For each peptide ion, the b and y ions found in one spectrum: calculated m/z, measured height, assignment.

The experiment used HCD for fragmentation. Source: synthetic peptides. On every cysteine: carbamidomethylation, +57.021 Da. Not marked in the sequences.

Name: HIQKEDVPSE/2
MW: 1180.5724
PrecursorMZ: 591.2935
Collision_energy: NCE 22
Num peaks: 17
148.060 2 y1
235.092 2 y2
251.150 21 b2
332.145 100 y3
379.209 2 b3
425.725 3 b7++
431.214 6 y4
474.251 18 b8++
507.304 1 b4
517.767 21 b9++
522.764 1 y9++
636.346 1 b5
751.373 7 b6
803.378 2 y7
850.442 71 b7
931.437 15 y8
1044.521 5 y9

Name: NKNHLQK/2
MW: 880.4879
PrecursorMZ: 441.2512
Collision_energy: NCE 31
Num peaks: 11
147.113 100 y1
243.145 11 b2
275.171 29 y2
304.169 10 b5++
384.230 30 y6++
388.255 24 y3
494.247 14 b4
525.314 27 y4
607.331 18 b5
639.357 77 y5
735.390 11 b6

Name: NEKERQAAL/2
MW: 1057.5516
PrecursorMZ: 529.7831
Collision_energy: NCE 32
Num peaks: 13
132.102 59 y1
203.139 36 y2
244.093 26 b2
408.240 38 y7++
428.717 33 b7++
464.236 44 b8++
472.762 24 y8++
558.336 23 y5
687.378 98 y6
785.390 10 b6
815.473 100 y7
856.427 16 b7
944.516 8 y8

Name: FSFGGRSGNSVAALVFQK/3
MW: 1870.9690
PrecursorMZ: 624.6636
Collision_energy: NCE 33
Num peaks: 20
147.113 22 y1
235.108 58 b2
261.158 8 y4++
275.171 31 y2
382.176 5 b3
422.240 80 y3
499.228 9 b10++
521.308 39 y4
634.392 34 y5
705.429 41 y6
717.397 8 y14++
745.907 58 y15++
776.466 100 y7
819.442 95 y16++
862.958 65 y17++
863.439 67 b17++
875.535 8 y8
910.417 8 b9
997.449 33 b10
1096.517 9 b11

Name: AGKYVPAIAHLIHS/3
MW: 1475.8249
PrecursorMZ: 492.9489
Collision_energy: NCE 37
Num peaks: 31
106.050 15 y1
129.066 7 b2
235.142 84 y4++
243.109 100 y2
257.161 19 b3
260.150 4 b5++
303.672 32 y5++
308.676 16 b6++
339.190 20 y6++
344.195 5 b7++
356.193 34 y3
395.732 13 y7++
420.224 49 b4
431.251 17 y8++
469.277 30 y4
479.777 85 y9++
504.785 25 b10++
519.293 76 b5
529.311 10 y10++
561.327 8 b11++
606.336 40 y5
616.345 15 b6
617.869 2 b12++
677.373 38 y6
687.382 54 b7
790.457 19 y7
800.466 12 b8
861.494 16 y8
871.504 23 b9
958.547 34 y9
1008.562 2 b10

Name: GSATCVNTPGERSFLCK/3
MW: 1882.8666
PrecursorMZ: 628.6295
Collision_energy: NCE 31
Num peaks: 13
145.061 12 b2
147.113 21 y1
216.098 17 b3
307.143 17 y2
317.146 12 b4
547.277 36 y9++
597.800 21 y10++
654.822 57 y11++
704.356 87 y12++
784.371 100 y13++
834.895 41 y14++
870.414 19 y15++
1093.546 24 y9

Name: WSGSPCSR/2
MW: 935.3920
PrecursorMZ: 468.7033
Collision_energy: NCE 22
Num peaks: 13
175.119 2 y1
260.121 17 y4++
262.151 5 y2
274.119 34 b2
303.637 3 y5++
331.140 2 b3
418.172 11 b4
422.182 4 y3
515.225 1 b5
519.234 56 y4
606.266 14 y5
663.288 100 y6
750.320 62 y7

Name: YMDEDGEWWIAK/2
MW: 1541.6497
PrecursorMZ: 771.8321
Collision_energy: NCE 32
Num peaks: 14
147.113 30 y1
218.150 52 y2
295.111 31 b2
331.234 39 y3
410.138 28 b3
517.313 48 y4
567.267 4 y9++
703.393 34 y5
832.435 8 y6
889.457 43 y7
1004.484 41 y8
1133.526 29 y9
1248.553 100 y10
1379.594 18 y11

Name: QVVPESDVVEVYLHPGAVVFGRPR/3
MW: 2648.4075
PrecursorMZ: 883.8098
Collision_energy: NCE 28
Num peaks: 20
175.119 2 y1
228.134 80 b2
272.172 1 y2
327.203 21 b3
528.309 2 y10++
596.839 1 y11++
653.381 1 y12++
734.912 3 y13++
784.446 3 y14++
848.968 6 y15++
874.946 1 b16++
898.502 7 y16++
910.465 1 b17++
948.036 5 y17++
1005.550 3 y18++
1049.066 6 y19++
1055.611 1 y10
1113.587 5 y20++
1162.113 100 y21++
1211.647 23 y22++

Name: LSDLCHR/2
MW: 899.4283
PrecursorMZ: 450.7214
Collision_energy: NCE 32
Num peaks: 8
175.119 57 y1
201.123 42 b2
312.178 18 y2
394.179 47 y6++
472.209 35 y3
585.293 66 y4
700.320 57 y5
787.352 100 y6